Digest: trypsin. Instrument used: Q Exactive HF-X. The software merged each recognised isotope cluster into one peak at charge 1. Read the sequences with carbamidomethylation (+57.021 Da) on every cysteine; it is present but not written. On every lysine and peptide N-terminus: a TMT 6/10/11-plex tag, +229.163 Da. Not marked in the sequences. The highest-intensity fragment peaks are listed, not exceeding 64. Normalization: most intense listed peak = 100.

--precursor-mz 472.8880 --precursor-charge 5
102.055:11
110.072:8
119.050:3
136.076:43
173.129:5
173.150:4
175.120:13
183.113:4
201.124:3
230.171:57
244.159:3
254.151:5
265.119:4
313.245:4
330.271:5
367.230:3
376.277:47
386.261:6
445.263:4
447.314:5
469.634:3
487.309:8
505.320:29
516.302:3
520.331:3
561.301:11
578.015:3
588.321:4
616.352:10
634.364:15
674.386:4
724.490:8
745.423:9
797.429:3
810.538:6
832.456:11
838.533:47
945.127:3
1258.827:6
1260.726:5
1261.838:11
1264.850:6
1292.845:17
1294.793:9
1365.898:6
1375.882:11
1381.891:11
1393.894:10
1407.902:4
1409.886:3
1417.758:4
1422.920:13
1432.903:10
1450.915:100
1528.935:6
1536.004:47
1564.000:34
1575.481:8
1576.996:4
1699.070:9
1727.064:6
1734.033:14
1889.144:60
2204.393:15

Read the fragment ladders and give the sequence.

For the precursor at m/z 472.8880 in charge state 5+, the neutral mass is 2359.404 Da.

y series | from C-terminus | start H2O + H+ (19.018):
y1 376.277: +357.259 = K(+229.16)
y2 505.320: +129.043 = E
y3 634.364: +129.044 = E
y4 797.429: +163.065 = Y
From the last y ion to the intact peptide (MH+): 1562.98 = residues left unassigned

From the N-terminus, the b series, with one proton (1.007) as its origin:
b1 367.230: +366.223 = H with the terminal +229.16
b2 724.490: +357.260 = K(+229.16)
b3 838.533: +114.043 = N
b5 1292.845: +454.312 = tentatively K(+229.16) + P, order unknown
b6 1393.894: +101.049 = T
b7 1450.915: +57.021 = G
b8 1564.000: +113.085 = L/I
b9 1727.064: +163.064 = Y
From: last b ion; to: whole peptide (MH+ - H2O); difference: 615.34 = residues left unassigned

These steps get as far as HKN[454.312]TGLYEEK, leaving the gaps open. Mass does not tell L from I, so L stands for either.

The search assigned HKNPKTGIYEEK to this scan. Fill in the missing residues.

PK(+229.16) accounts for the 454.312 gap (calc. 454.311).
Peptide mass: 2359.404 Da (calculated).

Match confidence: firm
Peak annotations: 376.277 [y1], 505.320 [y2], 634.364 [y3], 797.429 [y4], 367.230 [b1], 724.490 [b2], 838.533 [b3], 1292.845 [b5], 1393.894 [b6], 1450.915 [b7], 1564.000 [b8], 1727.064 [b9], 487.309 [y2-H2O], 244.159 [y2-H2O^2], 616.352 [y3-H2O], 1375.882 [b6-H2O], 1432.903 [b7-H2O], 810.538 [a3], 1264.850 [a5], 1365.898 [a6], 1422.920 [a7], 1536.004 [a8], 1699.070 [a9], 102.055 [imm E], 110.072 [imm H], 136.076 [imm Y], 230.171 [tag ion]